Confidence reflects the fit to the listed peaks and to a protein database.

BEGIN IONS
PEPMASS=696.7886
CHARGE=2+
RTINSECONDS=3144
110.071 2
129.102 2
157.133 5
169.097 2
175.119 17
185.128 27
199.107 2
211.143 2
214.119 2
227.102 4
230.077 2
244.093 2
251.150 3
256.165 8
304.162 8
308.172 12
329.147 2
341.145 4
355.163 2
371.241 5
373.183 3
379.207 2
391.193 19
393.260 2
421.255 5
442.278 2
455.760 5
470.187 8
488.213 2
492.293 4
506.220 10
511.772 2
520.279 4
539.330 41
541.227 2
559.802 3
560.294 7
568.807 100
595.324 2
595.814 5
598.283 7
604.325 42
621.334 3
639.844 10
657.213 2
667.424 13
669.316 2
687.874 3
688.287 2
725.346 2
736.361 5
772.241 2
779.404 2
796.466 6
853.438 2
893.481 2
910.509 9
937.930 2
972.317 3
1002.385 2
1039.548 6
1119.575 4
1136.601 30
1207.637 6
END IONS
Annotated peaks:
175.119,y1+ +R
304.162,y2+ +E
391.193,y3+ +S
506.220,y4+ +D
657.213,y5+ +C[+47.9847]
772.241,y6+ +D
972.317,y8+ +AE
308.172,b3+ +IGH
421.255,b4+ +L
492.293,b5+ +A
621.334,b6+ +E
736.361,b7+ +D
1002.385,b9+ +C[+47.9847]D
373.183,y3-H2O+
488.213,y4-H2O+
393.260,a4+
110.071,immonium H
Peptide: IGHLAEDC[+47.9847]DSER 0.40

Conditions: Recorded for this sample: organism: Saccharomyces cerevisiae. The protease here was trypsin. The method of fragmentation was HCD.